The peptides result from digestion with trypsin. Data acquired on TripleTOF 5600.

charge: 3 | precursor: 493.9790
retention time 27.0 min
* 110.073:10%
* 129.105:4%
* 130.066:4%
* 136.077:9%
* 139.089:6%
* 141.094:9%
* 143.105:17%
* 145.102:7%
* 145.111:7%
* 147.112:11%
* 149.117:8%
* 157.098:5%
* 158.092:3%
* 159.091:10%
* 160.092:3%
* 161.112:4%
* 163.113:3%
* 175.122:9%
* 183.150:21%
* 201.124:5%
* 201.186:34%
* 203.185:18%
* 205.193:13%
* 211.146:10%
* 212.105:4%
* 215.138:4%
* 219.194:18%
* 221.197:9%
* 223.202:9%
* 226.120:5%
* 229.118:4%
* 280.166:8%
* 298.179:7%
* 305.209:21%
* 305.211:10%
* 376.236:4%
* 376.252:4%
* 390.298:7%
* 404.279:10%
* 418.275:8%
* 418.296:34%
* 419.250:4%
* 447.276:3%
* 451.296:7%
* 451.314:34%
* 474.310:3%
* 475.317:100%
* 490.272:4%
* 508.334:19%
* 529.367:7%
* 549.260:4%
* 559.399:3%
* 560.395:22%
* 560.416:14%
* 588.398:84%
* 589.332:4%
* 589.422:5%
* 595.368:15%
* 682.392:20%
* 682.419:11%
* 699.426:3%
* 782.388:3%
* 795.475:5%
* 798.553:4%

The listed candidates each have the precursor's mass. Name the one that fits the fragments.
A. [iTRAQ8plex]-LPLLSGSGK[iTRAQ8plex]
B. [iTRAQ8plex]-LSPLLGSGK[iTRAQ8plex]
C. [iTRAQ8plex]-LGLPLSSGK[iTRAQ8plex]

[iTRAQ8plex]-LGLPLSSGK[iTRAQ8plex], labeled C. A count of matched b and y ions gives 4 for A, 4 for B and 9 for C.

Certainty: confident, 99%
Ions assigned:
| m/z | ion |
|---|---|
| 305.211 | intact tag |
| 390.298 | a1 |
| 418.296 | b1 |
| 451.314 | y1 |
| 475.317 | b2 |
| 508.334 | y2 |
| 560.416 | a3 |
| 588.398 | b3 |
| 595.368 | y3 |
| 682.392 | y4 |
| 795.475 | y5 |
| 798.553 | b5 |